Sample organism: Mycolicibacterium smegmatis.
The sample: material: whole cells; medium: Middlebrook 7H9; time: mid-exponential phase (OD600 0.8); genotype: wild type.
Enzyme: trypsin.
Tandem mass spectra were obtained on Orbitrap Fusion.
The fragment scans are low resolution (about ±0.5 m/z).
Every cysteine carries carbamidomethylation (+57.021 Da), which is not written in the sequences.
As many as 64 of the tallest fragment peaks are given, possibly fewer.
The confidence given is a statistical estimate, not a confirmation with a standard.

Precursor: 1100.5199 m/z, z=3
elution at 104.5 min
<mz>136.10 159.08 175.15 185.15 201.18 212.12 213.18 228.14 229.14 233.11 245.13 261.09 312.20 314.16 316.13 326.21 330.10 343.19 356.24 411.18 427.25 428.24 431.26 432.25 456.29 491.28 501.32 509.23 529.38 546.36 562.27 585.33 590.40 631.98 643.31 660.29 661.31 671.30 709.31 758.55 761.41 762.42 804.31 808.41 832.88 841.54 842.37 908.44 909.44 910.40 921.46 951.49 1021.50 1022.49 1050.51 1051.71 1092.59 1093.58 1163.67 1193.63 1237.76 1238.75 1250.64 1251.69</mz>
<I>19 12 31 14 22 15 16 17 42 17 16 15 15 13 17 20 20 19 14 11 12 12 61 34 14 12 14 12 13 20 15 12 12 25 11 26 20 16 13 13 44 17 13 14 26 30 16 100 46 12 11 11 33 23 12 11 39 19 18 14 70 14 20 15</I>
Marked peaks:
immonium Y: 136.10
y3++: 159.08
y1: 175.15
a2: 201.18
y2-H2O: 228.14
b2: 229.14
b3-H2O: 312.20
b3: 330.10
y4-H2O: 356.24
y5: 431.26
y6: 546.36
y7-NH3: 643.31
y7: 660.29
a6: 709.31
y8: 761.41
y8 iso1: 762.42
b7: 808.41
y17++: 841.54
y9: 908.44
y9 iso1: 909.44
b8: 921.46
y10: 1021.50
b9: 1050.51
y11: 1092.59
y11 iso1: 1093.58
b10: 1163.67
y12: 1193.63
y24-H2O++: 1237.76
y13: 1250.64
y13 iso1: 1251.69
Call: VETYDEALELINNNPYGNGTAIFTNDGGAAR, secure, 99%
Elemental formula: C142H215N39O52; Monoisotopic mass: 3298.5378 Da; Backbone bonds with an ion: 18 of 30; Protein: methylmalonate-semialdehyde dehydrogenase (CoA acylating) (MSMEI_2387, I7FBH2); Position in protein: 393-423; Protein's organism: Mycolicibacterium smegmatis; Measured neutral mass: 3298.538 Da